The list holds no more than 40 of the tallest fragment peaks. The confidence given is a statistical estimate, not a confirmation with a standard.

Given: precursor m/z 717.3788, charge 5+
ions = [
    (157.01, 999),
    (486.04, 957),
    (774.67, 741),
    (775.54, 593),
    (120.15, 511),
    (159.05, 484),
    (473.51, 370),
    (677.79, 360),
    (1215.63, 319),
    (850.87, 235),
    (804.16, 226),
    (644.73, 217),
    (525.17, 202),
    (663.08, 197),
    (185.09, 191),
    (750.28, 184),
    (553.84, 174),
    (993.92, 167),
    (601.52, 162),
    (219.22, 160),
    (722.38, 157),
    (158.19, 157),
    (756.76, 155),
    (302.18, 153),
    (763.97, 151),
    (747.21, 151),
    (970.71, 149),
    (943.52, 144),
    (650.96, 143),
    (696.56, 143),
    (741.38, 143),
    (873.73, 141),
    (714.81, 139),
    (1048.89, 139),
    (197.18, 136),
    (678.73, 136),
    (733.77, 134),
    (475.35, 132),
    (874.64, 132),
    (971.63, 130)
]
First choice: AIWDITGKGNDVDIVFEHPGEATFPVSTLVAKR
Reliability: 90%
Chemical formula: C163H252N42O49
Calculated monoisotopic mass: 3581.8518 Da
Mass error: +1.6 ppm
Matched intensity: 51%
Cleavages seen: 8 of 32
Source protein: Alcohol dehydrogenase (adhA, Q49134)
Observed mass: 3581.858 Da
Ions assigned: 120.15 -> immonium F | 157.01 -> a2 or y1-18 | 159.05 -> immonium W | 185.09 -> b2 | 473.51 -> y4 | 486.04 -> y9^2 or b4 | 663.08 -> y18^3 | 733.77 -> y20^3 | 750.28 -> b14^2 | 774.67 -> y7 | 873.73 -> y8 | 970.71 -> y9 | 993.92 -> y18^2

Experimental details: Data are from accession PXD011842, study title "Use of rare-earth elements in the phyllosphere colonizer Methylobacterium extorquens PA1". Taxonomy: Methylorubrum extorquens PA1. Conditions of this sample: strain: PA1; material: bacterial cells. The sample was digested using trypsin. Fragment spectra were generated by HCD and measured on Orbitrap Fusion. The fragment scans are low resolution (about ±0.5 m/z).